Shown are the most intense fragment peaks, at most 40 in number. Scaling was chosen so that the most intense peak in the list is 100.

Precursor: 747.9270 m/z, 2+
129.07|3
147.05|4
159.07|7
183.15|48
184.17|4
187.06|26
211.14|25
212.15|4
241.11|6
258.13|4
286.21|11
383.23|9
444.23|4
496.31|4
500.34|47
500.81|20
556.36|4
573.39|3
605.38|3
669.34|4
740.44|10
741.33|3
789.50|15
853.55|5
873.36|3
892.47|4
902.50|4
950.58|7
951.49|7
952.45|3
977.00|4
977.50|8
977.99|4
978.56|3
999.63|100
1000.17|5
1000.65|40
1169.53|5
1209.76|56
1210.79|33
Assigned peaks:
147.05	y1
444.23	y4
573.39	y5
789.50	y7
902.50	y8
999.63	y9
500.34	y9^2+
1209.76	y11
605.38	y11^2+
187.06	b2
286.21	b3
383.23	b4
496.31	b5
129.07	y1-18
556.36	y5-17
159.07	a2
258.13	a3
1210.79	y11 iso1
Best candidate: DAVPIPISEELAIK 99%
Modified residues: none | Calculated monoisotopic mass: 1493.8341 Da | Error: +3.6 ppm | Matched intensity: 60% | Protein match: Thrombospondin (Nmar_1325, A9A2I2) | Location: 109-122 | Taxon: Nitrosopumilus maritimus | Order not shown by the fragments: D1-A2, S8-E9, L11-I13

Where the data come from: Origin (species): Nitrosopumilus maritimus SCM1. Recorded for this sample: strain: SCM1; material: whole cells; medium: trace metal clean medium with 1 mM ammonia. Proteins were subjected to digestion with trypsin. Mass spectrometer: Orbitrap Fusion. MS2 resolution: low (0.5 m/z tolerance).